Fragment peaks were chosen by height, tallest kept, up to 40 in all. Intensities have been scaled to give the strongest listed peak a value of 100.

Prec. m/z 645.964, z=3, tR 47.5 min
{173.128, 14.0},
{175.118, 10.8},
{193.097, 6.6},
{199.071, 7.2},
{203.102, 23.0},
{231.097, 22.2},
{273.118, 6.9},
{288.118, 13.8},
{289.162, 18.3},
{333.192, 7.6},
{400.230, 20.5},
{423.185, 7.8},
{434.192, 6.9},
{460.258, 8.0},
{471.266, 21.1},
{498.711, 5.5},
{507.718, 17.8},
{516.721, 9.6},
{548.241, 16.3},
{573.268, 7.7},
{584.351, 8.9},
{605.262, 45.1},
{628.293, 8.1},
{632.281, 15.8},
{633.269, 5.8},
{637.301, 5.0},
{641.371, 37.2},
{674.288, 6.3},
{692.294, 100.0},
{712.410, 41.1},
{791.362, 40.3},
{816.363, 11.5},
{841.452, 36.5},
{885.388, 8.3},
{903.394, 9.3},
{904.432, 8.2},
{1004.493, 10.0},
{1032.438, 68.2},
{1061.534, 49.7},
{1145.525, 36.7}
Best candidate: RLDC(+57.02)SPSSELVSGGSDNR
Estimated confidence: almost certain, 99%
Also possible: none
Chemical formula: C75H126N26O32S; Matched intensity: 53%; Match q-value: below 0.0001; Neutral mass: 1934.870 Da; Stretches of unproven order: R1-S5, P6-S7, G14-D16
Annotated peaks:
y1: 175.12
y2: 289.16
b9-H2O++: 507.72
b9++: 516.72
y5: 548.24
b10++: 573.27
y6: 605.26
b5: 632.28
y7-H2O: 674.29
y7: 692.29
y8: 791.36
b7: 816.36
b8-H2O: 885.39
b8: 903.39
b9: 1032.44
b10: 1145.53

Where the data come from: The sample derives from Cricetulus griseus. Recorded for this sample: strain: CHO-K1 (monoclonal antibody producing); material: cells; medium: SFM-II; treatment: 37 °C (no shift). Proteolytic enzyme: trypsin. Instrument and fragmentation method: Orbitrap Eclipse, HCD.